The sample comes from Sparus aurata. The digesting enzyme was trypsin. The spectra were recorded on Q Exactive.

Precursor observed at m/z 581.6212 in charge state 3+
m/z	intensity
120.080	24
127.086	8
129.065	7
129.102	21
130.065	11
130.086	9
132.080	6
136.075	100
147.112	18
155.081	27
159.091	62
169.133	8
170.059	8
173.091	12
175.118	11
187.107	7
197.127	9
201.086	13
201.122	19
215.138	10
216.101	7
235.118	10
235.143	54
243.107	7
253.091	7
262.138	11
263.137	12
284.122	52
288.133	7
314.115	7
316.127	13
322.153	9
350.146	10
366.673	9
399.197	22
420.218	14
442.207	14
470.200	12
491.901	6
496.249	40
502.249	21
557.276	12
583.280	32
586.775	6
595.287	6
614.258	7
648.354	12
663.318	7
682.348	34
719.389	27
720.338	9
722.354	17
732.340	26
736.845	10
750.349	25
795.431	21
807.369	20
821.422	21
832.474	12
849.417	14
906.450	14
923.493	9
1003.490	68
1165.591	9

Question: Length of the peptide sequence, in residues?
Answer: Number of residues: 15.

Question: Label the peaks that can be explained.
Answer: y1 147.112, y2 262.138, y3 399.197, y4 496.249, y5 583.280, y6 682.348, y7 795.431, y8 923.493, y11 1165.591, b2 263.137, y1-H2O 129.102, y1-NH3 130.086, y13-NH3++ 732.340, a2 235.143, internal GA 129.065, internal VS 187.107, internal PH 235.118, internal NGA 243.107, internal HD 253.091, internal WE-CO 288.133, internal WE 316.127, internal YW-CO 322.153, internal YW 350.146, imm. Y 136.075, imm. W 159.091

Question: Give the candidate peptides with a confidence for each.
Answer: VYWENGAQIVSPHDK (prob. 99%)

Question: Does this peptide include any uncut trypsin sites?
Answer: Missed cleavages: none.

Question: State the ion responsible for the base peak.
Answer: Ion: imm. Y. m/z: 136.075. Corresponds to the immonium ion of tyrosine.

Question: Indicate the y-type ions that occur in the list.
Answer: y1, y2, y3, y4, y5, y6, y7, y8 and y11.